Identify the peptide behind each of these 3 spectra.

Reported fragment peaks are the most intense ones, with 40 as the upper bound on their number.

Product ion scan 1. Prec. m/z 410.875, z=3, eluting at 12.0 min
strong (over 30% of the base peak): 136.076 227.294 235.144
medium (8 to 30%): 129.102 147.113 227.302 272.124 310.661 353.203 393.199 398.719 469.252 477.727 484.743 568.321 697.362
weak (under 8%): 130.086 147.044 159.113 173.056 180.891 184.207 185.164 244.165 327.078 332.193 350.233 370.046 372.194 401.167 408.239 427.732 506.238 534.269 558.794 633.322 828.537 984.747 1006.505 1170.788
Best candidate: YVDGVEVHNAK
Probability: 99%
Chemical formula: C54H83N15O18
Theoretical neutral mass: 1229.6041 Da
Intensity explained: 46%
Measured neutral mass: 1229.603 Da
Annotated peaks:
147.113	y1
332.193	y3
469.252	y4
568.321	y5
697.362	y6
398.719	y7²⁺
484.743	y9²⁺
129.102	y1-H2O
130.086	y1-NH3
235.144	a2
272.124	internal VDG
401.167	internal DGVE
136.076	Y immonium

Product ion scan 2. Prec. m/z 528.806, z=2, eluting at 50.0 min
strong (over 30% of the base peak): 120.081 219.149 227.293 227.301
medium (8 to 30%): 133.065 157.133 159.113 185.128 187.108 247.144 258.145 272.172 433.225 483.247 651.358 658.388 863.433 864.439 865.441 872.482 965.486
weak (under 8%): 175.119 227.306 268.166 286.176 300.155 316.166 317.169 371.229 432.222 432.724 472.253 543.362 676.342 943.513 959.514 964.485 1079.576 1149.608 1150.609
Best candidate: LADVDAILAR
Probability: 90%
Chemical formula: C46H81N13O15
Theoretical neutral mass: 1055.5975 Da
Intensity explained: 13%
Protein: Laminin subunit beta-2 (LAMB2, P55268)
Protein's organism: Homo sapiens
Measured neutral mass: 1055.597 Da
Annotated peaks:
175.119	y1
543.362	y5
658.388	y6
872.482	y8
943.513	y9
185.128	b2
300.155	b3
157.133	a2

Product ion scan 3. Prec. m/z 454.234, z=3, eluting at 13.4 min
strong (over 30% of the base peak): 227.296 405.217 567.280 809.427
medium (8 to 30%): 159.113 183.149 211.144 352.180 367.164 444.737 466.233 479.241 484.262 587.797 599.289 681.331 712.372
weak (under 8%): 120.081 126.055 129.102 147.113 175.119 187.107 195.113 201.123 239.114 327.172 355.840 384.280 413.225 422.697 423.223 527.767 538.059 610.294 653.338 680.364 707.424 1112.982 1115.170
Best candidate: SVTHANALTVM(+31.99)GK
Probability: 90%
Chemical formula: C56H97N17O20S
Theoretical neutral mass: 1359.6816 Da
Intensity explained: 23%
Protein: Band 3 anion transport protein (SLC4A1, P02730)
Protein's organism: Homo sapiens
Measured neutral mass: 1359.680 Da
Annotated peaks:
147.113	y1
367.164	y3
466.233	y4
567.280	y5
680.364	y6
587.797	y11²⁺
187.107	b2
610.294	b6
681.331	b7
129.102	y1-H2O
159.113	a2
653.338	a7

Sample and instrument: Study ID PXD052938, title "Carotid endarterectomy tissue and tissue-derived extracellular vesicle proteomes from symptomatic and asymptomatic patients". The origin of the sample is Homo sapiens. The peptides result from digestion with trypsin. Instrument: Orbitrap Exploris 480; fragmentation: HCD.